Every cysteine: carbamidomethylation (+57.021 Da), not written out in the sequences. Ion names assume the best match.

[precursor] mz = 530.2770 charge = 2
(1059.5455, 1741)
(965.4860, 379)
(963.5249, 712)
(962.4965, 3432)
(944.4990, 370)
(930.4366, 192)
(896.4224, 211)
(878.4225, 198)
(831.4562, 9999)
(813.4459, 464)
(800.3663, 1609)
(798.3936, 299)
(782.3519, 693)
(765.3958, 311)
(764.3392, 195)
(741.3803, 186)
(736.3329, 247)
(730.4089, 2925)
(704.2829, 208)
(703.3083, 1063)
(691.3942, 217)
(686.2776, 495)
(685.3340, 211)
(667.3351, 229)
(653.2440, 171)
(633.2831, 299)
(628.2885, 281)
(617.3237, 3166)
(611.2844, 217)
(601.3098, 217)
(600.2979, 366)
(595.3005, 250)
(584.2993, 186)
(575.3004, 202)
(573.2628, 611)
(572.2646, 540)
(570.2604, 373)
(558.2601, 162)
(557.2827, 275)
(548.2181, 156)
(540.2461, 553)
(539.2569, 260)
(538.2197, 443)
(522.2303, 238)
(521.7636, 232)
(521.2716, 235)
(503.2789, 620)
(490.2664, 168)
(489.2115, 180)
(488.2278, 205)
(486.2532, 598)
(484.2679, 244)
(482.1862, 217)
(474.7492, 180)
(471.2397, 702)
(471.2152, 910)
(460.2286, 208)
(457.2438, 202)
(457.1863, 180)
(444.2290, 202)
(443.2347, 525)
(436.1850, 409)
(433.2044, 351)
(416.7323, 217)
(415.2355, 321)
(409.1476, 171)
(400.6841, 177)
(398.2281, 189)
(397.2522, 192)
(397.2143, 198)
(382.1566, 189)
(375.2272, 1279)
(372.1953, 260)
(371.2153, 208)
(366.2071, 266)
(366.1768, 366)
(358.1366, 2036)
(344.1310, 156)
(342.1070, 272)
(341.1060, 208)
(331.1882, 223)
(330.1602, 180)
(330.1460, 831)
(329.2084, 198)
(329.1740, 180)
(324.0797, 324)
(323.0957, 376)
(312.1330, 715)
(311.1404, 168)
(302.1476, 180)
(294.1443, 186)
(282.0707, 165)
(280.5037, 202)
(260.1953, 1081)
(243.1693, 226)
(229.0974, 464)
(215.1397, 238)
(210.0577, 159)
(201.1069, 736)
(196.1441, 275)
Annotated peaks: [(260.1953, "y2+ +LK"), (375.2272, "y3+ +D"), (503.2789, "y4+ +Q"), (617.3237, "y5+ +N"), (730.4089, "y6+ +I"), (831.4562, "y7+ +T"), (962.4965, "y8+ +M"), (229.0974, "b2+ +PM"), (330.1460, "b3+ +T"), (443.2347, "b4+ +I"), (557.2827, "b5+ +N"), (685.3340, "b6+ +Q"), (800.3663, "b7+ +D"), (243.1693, "y2-NH3+"), (486.2532, "y4-NH3+"), (600.2979, "y5-NH3+"), (813.4459, "y7-H2O+"), (944.4990, "y8-H2O+"), (312.1330, "b3-H2O+"), (539.2569, "b5-H2O+"), (540.2461, "b5-NH3+"), (667.3351, "b6-H2O+"), (782.3519, "b7-H2O+"), (896.4224, "b8-NH3+"), (201.1069, "a2+"), (302.1476, "a3+"), (415.2355, "a4+"), (521.2716, "prec-H2O++"), (521.7636, "prec-NH3++"), (1059.5455, "prec+"), (215.1397, "int. TI"), (358.1366, "int. NQD")]
Matches:
- PMTINQDLK [99%]
Modifications: none
Chemical formula: C45H78N12O15S
Explained intensity: 66%
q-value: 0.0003
Taxon: Caulobacter vibrioides
Order taken from the database: L8-K9

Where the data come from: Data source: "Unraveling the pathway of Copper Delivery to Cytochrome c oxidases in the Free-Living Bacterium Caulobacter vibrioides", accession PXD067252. The biological source of the sample is Caulobacter vibrioides NA1000. Recorded for this sample: strain: NA1000; material: whole cells. The sample was digested using trypsin. Instrument = timsTOF Pro.